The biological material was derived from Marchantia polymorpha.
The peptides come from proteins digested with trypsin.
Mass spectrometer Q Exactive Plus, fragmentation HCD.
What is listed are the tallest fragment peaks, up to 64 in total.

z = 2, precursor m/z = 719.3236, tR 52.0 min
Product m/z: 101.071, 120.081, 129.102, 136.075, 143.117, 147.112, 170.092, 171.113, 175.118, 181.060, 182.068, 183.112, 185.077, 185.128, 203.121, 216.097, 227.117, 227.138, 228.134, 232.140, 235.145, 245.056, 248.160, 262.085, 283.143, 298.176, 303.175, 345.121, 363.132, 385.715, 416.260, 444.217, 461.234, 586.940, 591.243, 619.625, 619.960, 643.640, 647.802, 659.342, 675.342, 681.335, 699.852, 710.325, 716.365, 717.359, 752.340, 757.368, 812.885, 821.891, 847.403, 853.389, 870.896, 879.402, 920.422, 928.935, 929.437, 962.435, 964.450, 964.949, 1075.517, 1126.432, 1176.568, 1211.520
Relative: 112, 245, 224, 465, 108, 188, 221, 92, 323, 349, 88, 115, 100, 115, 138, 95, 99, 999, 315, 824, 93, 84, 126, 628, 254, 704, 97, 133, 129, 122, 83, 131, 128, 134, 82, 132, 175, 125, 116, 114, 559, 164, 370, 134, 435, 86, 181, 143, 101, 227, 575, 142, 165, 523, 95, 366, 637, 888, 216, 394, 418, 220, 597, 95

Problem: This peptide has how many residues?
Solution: Residues: 12.

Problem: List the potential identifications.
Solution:
  NM(ox)TLDMGNEIQR - almost certain, 99%

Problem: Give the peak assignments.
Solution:
m/z 175.12: y1
m/z 303.18: y2
m/z 416.26: y3
m/z 659.34: y5
m/z 716.37: y6
m/z 847.40: y7
m/z 962.44: y8
m/z 1075.52: y9
m/z 1176.57: y10
m/z 262.09: b2
m/z 363.13: b3
m/z 591.24: b5
m/z 245.06: b2-NH3
m/z 345.12: b3-H2O
m/z 710.33: parent-H2O++
m/z 101.07: Imm-Q

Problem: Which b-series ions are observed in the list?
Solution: b2, b3 and b5.

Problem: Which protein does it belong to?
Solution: t-SNARE coiled-coil homology domain-containing protein (Mp_7g06700, A0AAF6BWV0), residues 412 to 423 (not unique: other genes encoding it, 1).